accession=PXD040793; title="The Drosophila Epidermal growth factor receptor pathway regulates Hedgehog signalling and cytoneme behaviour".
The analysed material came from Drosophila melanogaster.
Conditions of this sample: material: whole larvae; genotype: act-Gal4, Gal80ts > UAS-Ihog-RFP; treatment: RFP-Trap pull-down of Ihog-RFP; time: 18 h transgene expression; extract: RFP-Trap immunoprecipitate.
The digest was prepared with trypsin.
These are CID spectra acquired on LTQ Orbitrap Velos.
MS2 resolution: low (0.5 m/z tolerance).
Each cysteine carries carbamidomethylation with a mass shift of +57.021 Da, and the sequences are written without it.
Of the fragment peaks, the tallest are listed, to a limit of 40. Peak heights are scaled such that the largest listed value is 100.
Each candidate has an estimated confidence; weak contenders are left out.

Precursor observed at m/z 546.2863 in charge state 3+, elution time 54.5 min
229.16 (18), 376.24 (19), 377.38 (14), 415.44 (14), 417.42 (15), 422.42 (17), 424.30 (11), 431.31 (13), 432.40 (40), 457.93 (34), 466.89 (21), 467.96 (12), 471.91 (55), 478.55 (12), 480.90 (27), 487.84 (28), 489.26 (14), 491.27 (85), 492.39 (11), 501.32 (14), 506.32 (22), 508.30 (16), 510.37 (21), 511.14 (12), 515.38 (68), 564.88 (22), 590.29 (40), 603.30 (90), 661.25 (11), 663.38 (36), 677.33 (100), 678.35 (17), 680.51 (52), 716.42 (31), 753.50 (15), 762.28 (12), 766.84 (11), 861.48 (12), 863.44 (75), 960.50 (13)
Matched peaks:
491.27  y4
590.29  y5
677.33  y6
487.84  y9++
762.28  y15++
663.38  b7
861.48  b9
431.31  b9++
960.50  b10
480.90  b10++
753.50  y15-H2O++
422.42  b9-H2O++
471.91  b10-H2O++
515.38  b11-H2O++
564.88  b12-H2O++
492.39  y4 M+1
678.35  y6 M+1
Peptide: IGGAHNLPTVSVNSDR
How sure: highly likely, 90%
Mods: none; Calculated monoisotopic mass: 1635.8329 Da; Bonds covered: 6 of 15; Neutral mass: 1635.837 Da